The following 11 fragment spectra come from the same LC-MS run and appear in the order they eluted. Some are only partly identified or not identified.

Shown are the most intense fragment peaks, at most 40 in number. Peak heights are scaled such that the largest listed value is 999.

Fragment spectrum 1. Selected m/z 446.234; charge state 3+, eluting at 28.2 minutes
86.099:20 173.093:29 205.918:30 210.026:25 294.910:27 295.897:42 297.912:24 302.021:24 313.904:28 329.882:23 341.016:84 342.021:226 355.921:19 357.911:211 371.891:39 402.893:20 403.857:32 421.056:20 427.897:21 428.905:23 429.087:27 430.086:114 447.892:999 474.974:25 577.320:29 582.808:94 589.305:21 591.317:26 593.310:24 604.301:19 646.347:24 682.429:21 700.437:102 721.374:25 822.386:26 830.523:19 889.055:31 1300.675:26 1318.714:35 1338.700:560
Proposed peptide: ATTLKEASESATK
Conf.: 60%
Next best: anything else [40%]
Explained peaks:
86.099 → immonium L/I
173.093 → b2
582.808 → y11^2
604.301 → y6-H2O
822.386 → y8

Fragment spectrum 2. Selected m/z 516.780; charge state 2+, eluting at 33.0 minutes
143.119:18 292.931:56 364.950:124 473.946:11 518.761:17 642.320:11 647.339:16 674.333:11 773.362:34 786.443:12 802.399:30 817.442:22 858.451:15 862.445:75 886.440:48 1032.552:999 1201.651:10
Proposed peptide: AVADREMLK
Conf.: 90%
Molecular formula: C43H77N13O14S | Matched intensity: 80%
Explained peaks:
143.119 → a2
642.320 → b6
773.362 → b7
858.451 → a8
862.445 → y7
886.440 → b8
1032.552 → precursor

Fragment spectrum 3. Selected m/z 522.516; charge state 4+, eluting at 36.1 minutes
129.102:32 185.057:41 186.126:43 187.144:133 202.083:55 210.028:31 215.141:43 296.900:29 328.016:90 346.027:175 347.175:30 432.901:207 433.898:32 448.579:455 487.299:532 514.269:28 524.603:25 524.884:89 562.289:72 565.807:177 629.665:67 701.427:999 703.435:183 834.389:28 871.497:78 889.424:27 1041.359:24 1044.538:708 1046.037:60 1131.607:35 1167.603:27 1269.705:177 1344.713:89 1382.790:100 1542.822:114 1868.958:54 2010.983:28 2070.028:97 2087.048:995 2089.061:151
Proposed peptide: SNQNTC(+57.02)INQRPLVSKGDR
Conf.: 90%
Molecular formula: C83H143N31O30S | Matched intensity: 25%
Explained peaks:
185.057 → b2-NH3
202.083 → b2
871.497 → y8
1269.705 → y11
1382.790 → y12
1542.822 → y13
1868.958 → y16-NH3
2087.048 → precursor

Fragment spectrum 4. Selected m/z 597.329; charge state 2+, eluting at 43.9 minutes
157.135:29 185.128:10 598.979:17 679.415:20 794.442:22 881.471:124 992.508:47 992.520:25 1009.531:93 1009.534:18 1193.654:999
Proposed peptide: AIQSDGFKSLK
Conf.: 90%
Molecular formula: C53H88N14O17 | Matched intensity: 96%
Explained peaks:
157.135 → a2
185.128 → b2
679.415 → y6
794.442 → y7
881.471 → y8
992.508 → y9-NH3
1009.531 → y9
1193.654 → precursor

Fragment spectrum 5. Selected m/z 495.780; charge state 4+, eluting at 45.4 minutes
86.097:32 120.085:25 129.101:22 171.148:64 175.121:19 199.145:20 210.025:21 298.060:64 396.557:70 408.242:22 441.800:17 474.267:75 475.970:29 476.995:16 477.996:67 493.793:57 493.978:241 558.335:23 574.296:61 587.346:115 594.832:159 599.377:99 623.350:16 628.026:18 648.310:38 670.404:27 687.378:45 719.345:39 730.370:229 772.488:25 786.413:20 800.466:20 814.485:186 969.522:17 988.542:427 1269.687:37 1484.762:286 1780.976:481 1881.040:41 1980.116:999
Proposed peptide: VVNQELHKGAPHAPLLEK
Conf.: 60%
Next best: anything else [40%]
Explained peaks:
86.097 → immonium L/I
129.101 → y1-H2O
171.148 → a2
199.145 → b2
599.377 → y5
670.404 → y6
1881.040 → y17

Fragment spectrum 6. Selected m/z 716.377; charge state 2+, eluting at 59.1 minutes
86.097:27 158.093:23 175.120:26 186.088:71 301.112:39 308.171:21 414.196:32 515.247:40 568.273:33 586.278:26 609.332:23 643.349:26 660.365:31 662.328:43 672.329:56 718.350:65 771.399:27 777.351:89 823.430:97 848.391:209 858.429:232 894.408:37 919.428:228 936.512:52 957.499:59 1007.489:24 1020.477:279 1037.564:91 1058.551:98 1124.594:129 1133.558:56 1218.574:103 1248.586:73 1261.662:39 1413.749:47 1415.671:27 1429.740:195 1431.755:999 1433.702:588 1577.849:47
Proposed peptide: GIHSTLYATVVDR
Conf.: 90%
Molecular formula: C63H102N18O20 | Matched intensity: 36%
Explained peaks:
86.097 → immonium L/I
158.093 → y1-NH3
175.120 → y1
308.171 → b3
609.332 → b6
643.349 → y6-NH3
660.365 → y6
823.430 → y7
936.512 → y8
1037.564 → y9
1124.594 → y10
1261.662 → y11
1431.755 → precursor

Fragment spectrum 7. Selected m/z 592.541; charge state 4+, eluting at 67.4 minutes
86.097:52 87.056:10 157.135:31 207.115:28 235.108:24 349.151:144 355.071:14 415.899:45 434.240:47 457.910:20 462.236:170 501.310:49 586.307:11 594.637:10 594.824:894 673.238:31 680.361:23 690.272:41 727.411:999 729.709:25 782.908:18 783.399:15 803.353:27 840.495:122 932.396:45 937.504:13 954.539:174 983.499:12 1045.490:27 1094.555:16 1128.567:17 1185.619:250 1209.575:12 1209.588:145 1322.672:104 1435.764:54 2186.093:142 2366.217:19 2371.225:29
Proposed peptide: VGMC(+57.02)AGNIELIDGDGNLHPEKK
Conf.: 90%
Molecular formula: C99H163N29O34S2 | Matched intensity: 16%
Explained peaks:
86.097 → immonium L/I
87.056 → immonium N
501.310 → y4
673.238 → b7-NH3
690.272 → b7
782.908 → y14^2
803.353 → b8
932.396 → b9
1045.490 → b10
1094.555 → y10
1209.588 → y11
1322.672 → y12
1435.764 → y13

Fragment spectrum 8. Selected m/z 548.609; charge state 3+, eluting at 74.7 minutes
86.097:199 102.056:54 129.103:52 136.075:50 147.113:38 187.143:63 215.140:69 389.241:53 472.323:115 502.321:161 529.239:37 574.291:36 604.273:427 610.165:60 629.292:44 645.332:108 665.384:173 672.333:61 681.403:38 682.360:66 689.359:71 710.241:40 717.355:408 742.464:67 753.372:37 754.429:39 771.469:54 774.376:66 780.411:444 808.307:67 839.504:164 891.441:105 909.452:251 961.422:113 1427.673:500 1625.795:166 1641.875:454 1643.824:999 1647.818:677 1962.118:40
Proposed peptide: EGSKYGIEDYLEIK
Conf.: 85%
Next best: EGSKYGLEDYLEIK [5%]
The sequence fits with Ile and with Leu.
Molecular formula: C74H114N16O26 | Matched intensity: 38%
Explained peaks for the leading candidate:
86.097 → immonium L/I
102.056 → a1
129.103 → y1-H2O
136.075 → immonium Y
147.113 → y1
389.241 → y3
502.321 → y4
604.273 → b6-H2O
665.384 → y5
717.355 → b7-H2O
780.411 → y6
891.441 → y7-H2O
909.452 → y7
961.422 → b9-H2O
Probably co-isolated: LTTVEPLIEAQEAAR (3+), giving b2 215.140, y5 574.291, y6 645.332, b7 754.429, y7 774.376

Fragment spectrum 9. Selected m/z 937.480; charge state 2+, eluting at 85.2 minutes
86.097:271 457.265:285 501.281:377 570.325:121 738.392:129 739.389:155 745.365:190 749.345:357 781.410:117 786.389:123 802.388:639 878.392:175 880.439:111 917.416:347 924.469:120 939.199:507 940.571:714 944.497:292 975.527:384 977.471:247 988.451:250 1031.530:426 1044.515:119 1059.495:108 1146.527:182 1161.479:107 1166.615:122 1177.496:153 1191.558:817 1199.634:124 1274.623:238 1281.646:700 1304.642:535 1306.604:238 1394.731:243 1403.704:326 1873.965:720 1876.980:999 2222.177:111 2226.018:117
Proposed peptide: AIASQVLC(+57.02)SGEANWLVR
Conf.: 90%
Molecular formula: C81H132N24O25S | Matched intensity: 29%
Explained peaks:
86.097 → immonium L/I
570.325 → b6
944.497 → y8
1031.530 → y9
1191.558 → y10
1304.642 → y11
1403.704 → y12
1873.965 → precursor

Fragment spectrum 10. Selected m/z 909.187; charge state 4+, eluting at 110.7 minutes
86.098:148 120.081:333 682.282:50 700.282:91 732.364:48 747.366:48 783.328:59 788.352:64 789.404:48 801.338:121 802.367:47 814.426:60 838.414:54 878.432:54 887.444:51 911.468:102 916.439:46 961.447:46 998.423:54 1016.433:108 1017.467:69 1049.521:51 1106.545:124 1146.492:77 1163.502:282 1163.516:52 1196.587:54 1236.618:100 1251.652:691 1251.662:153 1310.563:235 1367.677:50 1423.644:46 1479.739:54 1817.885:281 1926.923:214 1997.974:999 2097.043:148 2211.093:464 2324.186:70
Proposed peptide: TNDPNSATSQFFINVADNAFLDPGRDAGYAVFAK
Conf.: 90%
Molecular formula: C162H237N43O53 | Matched intensity: 73%
Explained peaks:
86.098 → immonium L/I
120.081 → immonium F
682.282 → b7-H2O
700.282 → b7
783.328 → b8-H2O
801.338 → b8
998.423 → b10-H2O
1016.433 → b10
1146.492 → b11-NH3
1163.502 → b11
1251.652 → y12
1310.563 → b12
1423.644 → b13
1479.739 → y14
1926.923 → y18
1997.974 → y19
2097.043 → y20
2211.093 → y21
2324.186 → y22

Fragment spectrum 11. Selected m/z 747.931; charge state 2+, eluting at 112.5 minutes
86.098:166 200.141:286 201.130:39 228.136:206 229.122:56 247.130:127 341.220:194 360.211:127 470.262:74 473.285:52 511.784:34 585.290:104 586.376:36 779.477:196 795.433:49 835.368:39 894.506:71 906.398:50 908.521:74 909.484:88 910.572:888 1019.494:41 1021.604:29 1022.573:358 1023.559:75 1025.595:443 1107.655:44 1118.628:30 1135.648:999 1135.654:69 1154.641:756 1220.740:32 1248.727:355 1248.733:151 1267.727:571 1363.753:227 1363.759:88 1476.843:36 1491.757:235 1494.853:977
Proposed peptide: NLLEDPARLLLDI
Conf.: 99%
Molecular formula: C67H115N17O21 | Matched intensity: 81%
Explained peaks:
86.098 → immonium L/I
200.141 → a2
228.136 → b2
229.122 → y2-H2O
247.130 → y2
341.220 → b3
360.211 → y3
470.262 → b4
511.784 → b9^2
585.290 → b5
586.376 → y5
909.484 → b8
910.572 → y8
1022.573 → b9
1025.595 → y9
1107.655 → a10
1118.628 → b10-NH3
1135.648 → b10
1154.641 → y10
1220.740 → a11
1248.733 → b11
1267.727 → y11
1363.759 → b12
1494.853 → precursor

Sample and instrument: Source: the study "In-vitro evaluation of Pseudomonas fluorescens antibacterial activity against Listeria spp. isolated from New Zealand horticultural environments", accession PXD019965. Species sampled: Pseudomonas fluorescens. Sample conditions: material: cells; medium: BHI broth; time: 24 h growth; extract: whole-cell lysate, tryptic digest. Digestion protease: trypsin. Instrument of acquisition: TripleTOF 6600.